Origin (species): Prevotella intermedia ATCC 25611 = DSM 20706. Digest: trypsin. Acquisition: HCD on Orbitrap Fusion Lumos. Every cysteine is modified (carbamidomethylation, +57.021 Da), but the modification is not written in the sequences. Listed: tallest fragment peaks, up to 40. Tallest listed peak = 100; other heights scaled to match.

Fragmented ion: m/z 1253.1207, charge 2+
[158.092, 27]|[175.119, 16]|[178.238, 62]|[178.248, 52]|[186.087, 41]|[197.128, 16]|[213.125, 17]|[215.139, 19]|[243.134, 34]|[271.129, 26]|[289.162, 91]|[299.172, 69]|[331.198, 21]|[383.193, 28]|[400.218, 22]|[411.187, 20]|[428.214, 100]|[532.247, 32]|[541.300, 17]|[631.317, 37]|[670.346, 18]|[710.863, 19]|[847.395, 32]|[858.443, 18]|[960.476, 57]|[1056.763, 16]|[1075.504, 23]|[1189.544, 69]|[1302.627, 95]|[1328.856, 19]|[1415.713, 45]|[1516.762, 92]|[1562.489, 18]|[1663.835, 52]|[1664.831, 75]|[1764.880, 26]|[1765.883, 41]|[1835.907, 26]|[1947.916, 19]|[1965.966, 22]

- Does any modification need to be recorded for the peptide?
  No, none.

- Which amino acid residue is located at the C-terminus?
  Arginine (R).

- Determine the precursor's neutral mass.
  2504.227 Da = 2 × (m/z − 1.00728).

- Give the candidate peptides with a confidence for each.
  NALEIEATFTIINDISEVQDNR - probable

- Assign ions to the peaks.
  158.092: a2
175.119: y1
186.087: b2
197.128: TI-18 internal
215.139: TI internal
243.134: LE internal
289.162: y2
299.172: b3
400.218: a4
411.187: b4-17
428.214: b4
532.247: y4
541.300: b5
631.317: y5
670.346: b6
847.395: y7
960.476: y8
1075.504: y9
1189.544: y10
1302.627: y11
1415.713: y12
1516.762: y13
1663.835: y14
1664.831: y14 13C
1764.880: y15
1765.883: y15 13C
1835.907: y16
1947.916: y17-17

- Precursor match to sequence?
  theoretical_mz=1253.1270; error=-5.0 ppm.

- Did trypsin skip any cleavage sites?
  No missed cleavages.

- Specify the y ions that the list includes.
  y1, y2, y4, y5, y7, y8, y9, y10, y11, y12, y13, y14, y15 and y16.